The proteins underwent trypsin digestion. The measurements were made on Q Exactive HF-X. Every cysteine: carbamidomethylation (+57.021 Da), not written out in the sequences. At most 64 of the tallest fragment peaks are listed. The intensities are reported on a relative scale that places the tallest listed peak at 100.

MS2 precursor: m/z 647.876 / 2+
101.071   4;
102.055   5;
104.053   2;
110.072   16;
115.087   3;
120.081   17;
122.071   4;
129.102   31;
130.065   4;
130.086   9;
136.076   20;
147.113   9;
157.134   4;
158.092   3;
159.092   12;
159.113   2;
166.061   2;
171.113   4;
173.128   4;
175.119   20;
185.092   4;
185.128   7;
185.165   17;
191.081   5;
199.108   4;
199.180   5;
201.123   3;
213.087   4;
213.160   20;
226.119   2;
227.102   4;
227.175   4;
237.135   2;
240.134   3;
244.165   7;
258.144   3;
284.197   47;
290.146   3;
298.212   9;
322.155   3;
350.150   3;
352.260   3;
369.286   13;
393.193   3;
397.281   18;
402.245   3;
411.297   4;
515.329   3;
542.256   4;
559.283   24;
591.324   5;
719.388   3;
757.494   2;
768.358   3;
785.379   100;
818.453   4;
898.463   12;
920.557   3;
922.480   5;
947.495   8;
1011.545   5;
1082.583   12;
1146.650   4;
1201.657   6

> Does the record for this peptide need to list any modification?
None.

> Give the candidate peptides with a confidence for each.
LVALIPEPSAER
Assignment confidence: highly likely

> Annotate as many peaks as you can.
175.119 = y1; 559.283 = y5; 785.379 = y7; 393.193 = y7^2; 898.463 = y8; 1011.545 = y9; 1082.583 = y10; 591.324 = y11^2; 213.160 = b2; 284.197 = b3; 397.281 = b4; 158.092 = y1-NH3; 542.256 = y5-NH3; 768.358 = y7-NH3; 185.165 = a2; 369.286 = a4; 157.134 = internal-AL-CO; 171.113 = internal-VA; 185.092 = internal-PS; 185.128 = internal-AL; 199.108 = internal-PE-CO; 199.180 = internal-LI-CO; 227.102 = internal-PE; 227.175 = internal-LI; 298.212 = internal-ALI; 102.055 = immonium E

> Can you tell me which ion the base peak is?
m/z 785.379, ion y7, the last 7 residues (PEPSAER), charge 1+.

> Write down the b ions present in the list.
b2, b3 and b4.